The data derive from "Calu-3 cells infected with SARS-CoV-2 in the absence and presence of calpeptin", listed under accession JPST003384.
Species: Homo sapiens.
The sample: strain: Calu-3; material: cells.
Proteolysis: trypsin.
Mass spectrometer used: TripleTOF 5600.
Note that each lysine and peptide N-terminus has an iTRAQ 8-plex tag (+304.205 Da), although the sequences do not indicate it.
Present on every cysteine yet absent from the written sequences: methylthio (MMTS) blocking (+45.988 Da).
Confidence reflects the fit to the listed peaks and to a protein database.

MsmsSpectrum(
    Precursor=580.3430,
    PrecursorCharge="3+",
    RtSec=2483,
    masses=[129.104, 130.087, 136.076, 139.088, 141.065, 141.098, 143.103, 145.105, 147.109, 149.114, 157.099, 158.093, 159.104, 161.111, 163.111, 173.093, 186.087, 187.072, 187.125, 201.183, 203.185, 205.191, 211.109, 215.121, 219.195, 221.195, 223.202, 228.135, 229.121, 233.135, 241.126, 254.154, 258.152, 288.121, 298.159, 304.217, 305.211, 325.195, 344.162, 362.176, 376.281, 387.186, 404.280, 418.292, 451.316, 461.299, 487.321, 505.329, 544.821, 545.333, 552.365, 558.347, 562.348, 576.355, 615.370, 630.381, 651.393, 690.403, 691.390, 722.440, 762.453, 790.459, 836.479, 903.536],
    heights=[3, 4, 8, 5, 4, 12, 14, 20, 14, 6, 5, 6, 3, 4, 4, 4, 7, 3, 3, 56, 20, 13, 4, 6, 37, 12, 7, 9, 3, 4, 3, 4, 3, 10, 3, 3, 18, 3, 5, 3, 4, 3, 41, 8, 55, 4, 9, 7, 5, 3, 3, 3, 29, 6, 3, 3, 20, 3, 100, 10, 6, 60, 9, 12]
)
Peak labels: 451.316 (y1 +K) | 651.393 (y3 +AE) | 722.440 (y4 +A) | 836.479 (y5 +N) | 404.280 (b1 +V) | 505.329 (b2 +T) | 576.355 (b3 +A) | 691.390 (b4 +D) | 790.459 (b5 +V) | 903.536 (b6 +I) | 562.348 (y2-H2O) | 487.321 (b2-H2O) | 558.347 (b3-H2O) | 376.281 (a1) | 158.093 (internal NA-CO) | 173.093 (internal TA) | 186.087 (internal NA) | 187.072 (internal AD) | 228.135 (internal IN) | 387.186 (internal TADV) | 305.211 (whole tag)
Candidates:
* VTADVINAAEK 0.99
PTMs: only the fixed ones
Chemical formula: C62[13C]14H131N19[15N]2O24
Precursor mass error: -0.8 ppm
Share of listed intensity explained: 55%
Backbone bonds with an ion: 9 of 10
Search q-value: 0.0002
Source protein: D-3-phosphoglycerate dehydrogenase (PHGDH, O43175)
Location: 59-69
Measured neutral mass: 1738.007 Da
Order not shown by the fragments: A9-E10